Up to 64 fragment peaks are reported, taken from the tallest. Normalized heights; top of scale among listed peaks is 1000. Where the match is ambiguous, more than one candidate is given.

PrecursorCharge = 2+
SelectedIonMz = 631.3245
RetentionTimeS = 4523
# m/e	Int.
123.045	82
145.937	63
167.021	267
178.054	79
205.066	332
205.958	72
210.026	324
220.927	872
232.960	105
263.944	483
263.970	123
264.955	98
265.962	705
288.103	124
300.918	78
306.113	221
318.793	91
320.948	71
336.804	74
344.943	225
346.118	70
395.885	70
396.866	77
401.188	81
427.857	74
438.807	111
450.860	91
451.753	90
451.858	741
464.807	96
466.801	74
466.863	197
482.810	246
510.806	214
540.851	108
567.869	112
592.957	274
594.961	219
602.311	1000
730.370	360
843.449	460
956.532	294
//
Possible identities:
* M(+15.99)GTLLQPMAQR [99%]
PTMs: oxidation on M1
Chemical formula: C52H92N16O16S2
Theoretical neutral mass: 1260.6319 Da
Precursor mass error: +2.0 ppm
Explained intensity: 30%
Backbone bonds with an ion: 5 of 10
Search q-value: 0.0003
Neutral mass: 1260.634 Da
Annotation: 205.066 is b2 | 288.103 is b3-H2O | 306.113 is b3 | 401.188 is b4-H2O | 602.311 is y5 | 730.370 is y6 | 843.449 is y7 | 956.532 is y8

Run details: Species in the dataset: Leishmania tarentolae and Trypanosoma cruzi strain CL Brener. Proteins precipitated with ammonium acetate in methanol, trypsin digested, analysed by nanoLC-MS/MS on a Q Exactive Plus with EASY-nLC 1000. Peptides were generated by digestion with trypsin.